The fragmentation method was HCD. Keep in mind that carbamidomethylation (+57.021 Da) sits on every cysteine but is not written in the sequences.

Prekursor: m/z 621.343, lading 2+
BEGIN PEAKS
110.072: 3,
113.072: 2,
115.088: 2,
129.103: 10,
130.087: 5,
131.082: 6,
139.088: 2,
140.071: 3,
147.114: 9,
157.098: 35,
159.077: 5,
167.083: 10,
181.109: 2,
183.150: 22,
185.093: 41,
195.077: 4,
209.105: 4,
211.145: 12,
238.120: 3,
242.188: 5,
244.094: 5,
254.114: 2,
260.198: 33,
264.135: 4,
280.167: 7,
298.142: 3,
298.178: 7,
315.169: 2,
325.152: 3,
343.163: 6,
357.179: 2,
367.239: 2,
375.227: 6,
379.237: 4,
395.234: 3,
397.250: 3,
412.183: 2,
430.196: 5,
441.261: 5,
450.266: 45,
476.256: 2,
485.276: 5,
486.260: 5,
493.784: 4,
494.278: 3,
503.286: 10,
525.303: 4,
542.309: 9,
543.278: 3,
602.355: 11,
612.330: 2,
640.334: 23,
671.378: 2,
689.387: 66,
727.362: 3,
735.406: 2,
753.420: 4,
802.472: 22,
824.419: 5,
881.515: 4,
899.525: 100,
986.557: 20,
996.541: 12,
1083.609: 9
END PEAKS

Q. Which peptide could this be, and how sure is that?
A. ASPSPLSVQDLK 0.99

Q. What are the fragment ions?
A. 129.103 y1-H2O, 130.087 y1-NH3, 131.082 a2, 147.114 y1, 157.098 internal SP-CO, 159.077 b2, 167.083 internal SP-H2O, 183.150 internal PL-CO, 185.093 internal SP, 211.145 internal PL, 238.120 b3-H2O, 242.188 y2-H2O, 244.094 internal QD, 260.198 y2, 280.167 internal SPL-H2O, 298.178 internal SPL, 315.169 a4, 325.152 b4-H2O, 343.163 b4, 357.179 internal QDL, 375.227 y3, 395.234 internal PSPL, 397.250 internal PLSV, 430.196 internal SVQD, 441.261 y8-H2O^2+, 450.266 y8^2+, 485.276 y4-H2O, 486.260 y4-NH3, 493.784 y9^2+, 503.286 y4, 525.303 internal PLSVQ, 542.309 y10^2+, 602.355 y5, 640.334 b7, 671.378 y6-H2O, 689.387 y6, 802.472 y7, 881.515 y8-H2O, 899.525 y8, 986.557 y9, 1083.609 y10